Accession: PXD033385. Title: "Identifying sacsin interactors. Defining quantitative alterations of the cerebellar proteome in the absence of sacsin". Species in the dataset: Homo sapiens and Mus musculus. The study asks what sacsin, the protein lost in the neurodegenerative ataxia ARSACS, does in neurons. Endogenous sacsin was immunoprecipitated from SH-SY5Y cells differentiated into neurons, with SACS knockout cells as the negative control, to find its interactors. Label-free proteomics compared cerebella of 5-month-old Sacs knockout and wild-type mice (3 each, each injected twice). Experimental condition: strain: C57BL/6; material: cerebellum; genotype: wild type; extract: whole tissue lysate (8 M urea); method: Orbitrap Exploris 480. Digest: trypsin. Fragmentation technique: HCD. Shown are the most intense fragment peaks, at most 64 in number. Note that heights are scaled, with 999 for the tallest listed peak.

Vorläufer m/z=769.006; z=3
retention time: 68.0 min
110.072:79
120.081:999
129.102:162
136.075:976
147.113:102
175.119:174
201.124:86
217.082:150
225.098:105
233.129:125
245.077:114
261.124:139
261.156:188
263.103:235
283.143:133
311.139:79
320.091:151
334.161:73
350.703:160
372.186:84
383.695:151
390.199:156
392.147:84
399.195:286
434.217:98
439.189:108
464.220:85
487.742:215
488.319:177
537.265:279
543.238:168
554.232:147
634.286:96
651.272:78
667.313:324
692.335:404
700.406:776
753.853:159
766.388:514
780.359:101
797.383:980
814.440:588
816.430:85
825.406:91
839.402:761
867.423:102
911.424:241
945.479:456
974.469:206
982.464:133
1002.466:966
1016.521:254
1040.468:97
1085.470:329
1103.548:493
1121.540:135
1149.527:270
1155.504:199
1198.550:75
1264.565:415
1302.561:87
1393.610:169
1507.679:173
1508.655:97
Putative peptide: SGYRIDFYFDENPYFENK selected as M+1 (high, 90%)
PTMs: none
Calculated mass: 2303.0171 Da
Bond coverage: 12 of 17
Precursor neutral mass: 2303.996 Da (M+1 peak)
Peak labels:
120.081	imm(F)
129.102	y(1)-H2O
136.075	imm(Y)
147.113	y(1)
217.082	DE-CO internal
233.129	PY-CO internal
245.077	DE internal
261.124	PY internal
261.156	y(2)
263.103	DF internal
283.143	FY-CO internal
311.139	FY internal
372.186	y(3)-H2O
390.199	y(3)
392.147	FDE internal
399.195	y(6)²⁺
464.220	b(4)
537.265	y(4)
692.335	b(6)
780.359	y(6)-NH3
797.383	y(6)
839.402	b(7)
911.424	y(7)
974.469	a(8)
1002.466	b(8)
1040.468	y(8)
1121.540	a(9)
1149.527	b(9)
1155.504	y(9)
1264.565	b(10)
1302.561	y(10)
1393.610	b(11)